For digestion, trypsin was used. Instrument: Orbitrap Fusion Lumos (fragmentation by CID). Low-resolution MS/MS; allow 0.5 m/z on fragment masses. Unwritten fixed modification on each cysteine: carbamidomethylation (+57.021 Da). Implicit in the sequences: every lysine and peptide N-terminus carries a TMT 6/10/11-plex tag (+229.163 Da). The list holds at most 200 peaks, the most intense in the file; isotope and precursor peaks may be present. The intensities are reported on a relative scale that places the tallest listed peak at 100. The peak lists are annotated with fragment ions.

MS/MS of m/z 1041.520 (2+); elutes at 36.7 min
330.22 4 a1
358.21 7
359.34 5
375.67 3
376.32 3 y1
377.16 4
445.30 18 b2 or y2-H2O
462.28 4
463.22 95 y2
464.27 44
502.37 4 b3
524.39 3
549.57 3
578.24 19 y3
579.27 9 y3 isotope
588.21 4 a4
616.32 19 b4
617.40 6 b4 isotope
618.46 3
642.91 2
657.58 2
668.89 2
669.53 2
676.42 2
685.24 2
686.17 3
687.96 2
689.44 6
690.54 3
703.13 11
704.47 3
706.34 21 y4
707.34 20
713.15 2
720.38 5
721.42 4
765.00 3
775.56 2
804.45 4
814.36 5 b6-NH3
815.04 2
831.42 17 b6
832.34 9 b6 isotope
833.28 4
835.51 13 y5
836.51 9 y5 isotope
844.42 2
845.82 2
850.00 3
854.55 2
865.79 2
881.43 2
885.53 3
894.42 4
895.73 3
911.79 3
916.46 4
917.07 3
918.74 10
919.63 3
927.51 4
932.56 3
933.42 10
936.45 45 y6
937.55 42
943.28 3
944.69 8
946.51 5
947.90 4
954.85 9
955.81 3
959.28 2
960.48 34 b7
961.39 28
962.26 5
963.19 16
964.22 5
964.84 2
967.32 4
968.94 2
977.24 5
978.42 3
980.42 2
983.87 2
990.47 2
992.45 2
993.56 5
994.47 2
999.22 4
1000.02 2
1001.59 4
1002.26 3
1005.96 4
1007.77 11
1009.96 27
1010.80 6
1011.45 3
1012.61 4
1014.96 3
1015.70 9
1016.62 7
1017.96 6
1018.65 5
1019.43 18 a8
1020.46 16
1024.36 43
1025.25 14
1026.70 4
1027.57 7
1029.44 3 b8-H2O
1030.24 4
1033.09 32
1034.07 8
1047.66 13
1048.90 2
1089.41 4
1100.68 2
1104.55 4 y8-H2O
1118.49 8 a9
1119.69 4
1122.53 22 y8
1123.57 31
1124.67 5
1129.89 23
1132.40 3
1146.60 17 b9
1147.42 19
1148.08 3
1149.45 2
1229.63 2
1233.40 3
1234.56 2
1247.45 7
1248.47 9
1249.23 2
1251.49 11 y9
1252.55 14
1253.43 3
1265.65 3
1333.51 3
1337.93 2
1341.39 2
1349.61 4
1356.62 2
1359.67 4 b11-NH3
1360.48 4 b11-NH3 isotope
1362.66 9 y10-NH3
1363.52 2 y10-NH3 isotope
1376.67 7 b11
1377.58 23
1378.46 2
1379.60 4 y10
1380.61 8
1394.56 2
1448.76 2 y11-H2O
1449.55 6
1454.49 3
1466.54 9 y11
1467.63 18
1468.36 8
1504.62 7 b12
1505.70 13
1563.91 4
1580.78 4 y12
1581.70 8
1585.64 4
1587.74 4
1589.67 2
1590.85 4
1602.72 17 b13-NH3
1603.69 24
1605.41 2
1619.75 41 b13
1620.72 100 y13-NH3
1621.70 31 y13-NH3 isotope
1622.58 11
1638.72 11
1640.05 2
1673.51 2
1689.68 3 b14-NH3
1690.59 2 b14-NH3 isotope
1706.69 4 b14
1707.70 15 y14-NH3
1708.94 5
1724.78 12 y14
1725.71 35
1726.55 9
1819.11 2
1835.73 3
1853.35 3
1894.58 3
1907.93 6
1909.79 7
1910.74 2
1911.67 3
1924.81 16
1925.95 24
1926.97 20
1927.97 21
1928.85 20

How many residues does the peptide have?
15 amino acid residues.

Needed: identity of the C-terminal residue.
Lysine, K.

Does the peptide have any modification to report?
Nope.

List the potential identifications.
QSGNSQESVTEQDSK, 99%

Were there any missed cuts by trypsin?
None.